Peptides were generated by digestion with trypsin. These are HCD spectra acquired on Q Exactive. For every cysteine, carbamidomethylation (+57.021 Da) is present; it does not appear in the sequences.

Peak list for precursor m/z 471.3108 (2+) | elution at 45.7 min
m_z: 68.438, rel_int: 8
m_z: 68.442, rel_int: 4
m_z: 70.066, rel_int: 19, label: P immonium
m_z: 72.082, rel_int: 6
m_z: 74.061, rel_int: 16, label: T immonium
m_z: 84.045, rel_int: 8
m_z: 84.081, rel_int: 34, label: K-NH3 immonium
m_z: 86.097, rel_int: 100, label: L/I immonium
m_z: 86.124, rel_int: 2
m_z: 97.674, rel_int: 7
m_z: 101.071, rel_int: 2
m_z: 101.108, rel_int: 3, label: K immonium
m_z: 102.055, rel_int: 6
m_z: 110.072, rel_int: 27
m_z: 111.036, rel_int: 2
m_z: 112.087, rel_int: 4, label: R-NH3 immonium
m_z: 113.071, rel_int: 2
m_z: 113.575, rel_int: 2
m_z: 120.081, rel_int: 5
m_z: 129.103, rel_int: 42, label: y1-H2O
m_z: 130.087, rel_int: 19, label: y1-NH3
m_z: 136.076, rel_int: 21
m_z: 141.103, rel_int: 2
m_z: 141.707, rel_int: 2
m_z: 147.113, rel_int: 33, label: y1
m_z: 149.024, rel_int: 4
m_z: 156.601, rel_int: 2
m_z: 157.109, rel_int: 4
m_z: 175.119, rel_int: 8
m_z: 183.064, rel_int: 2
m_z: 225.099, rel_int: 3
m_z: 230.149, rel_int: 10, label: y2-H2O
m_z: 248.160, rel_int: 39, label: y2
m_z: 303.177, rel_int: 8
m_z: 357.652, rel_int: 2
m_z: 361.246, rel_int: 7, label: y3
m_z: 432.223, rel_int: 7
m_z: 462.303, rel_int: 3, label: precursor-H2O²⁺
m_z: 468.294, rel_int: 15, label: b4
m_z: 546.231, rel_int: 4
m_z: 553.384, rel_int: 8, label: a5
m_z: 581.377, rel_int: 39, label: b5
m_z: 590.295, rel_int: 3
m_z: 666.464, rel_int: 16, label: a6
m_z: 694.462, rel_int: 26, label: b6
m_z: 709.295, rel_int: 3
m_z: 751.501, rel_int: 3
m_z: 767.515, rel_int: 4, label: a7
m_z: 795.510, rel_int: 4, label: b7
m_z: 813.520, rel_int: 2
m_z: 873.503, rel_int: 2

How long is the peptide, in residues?
8 residues.

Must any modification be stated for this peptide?
No.

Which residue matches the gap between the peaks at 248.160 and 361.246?
Spacing 113.086 -> leucine or isoleucine (L/I), residue mass 113.084.

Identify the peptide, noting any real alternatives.
RTPLIITK, probability 99%

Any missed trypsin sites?
1, after R1.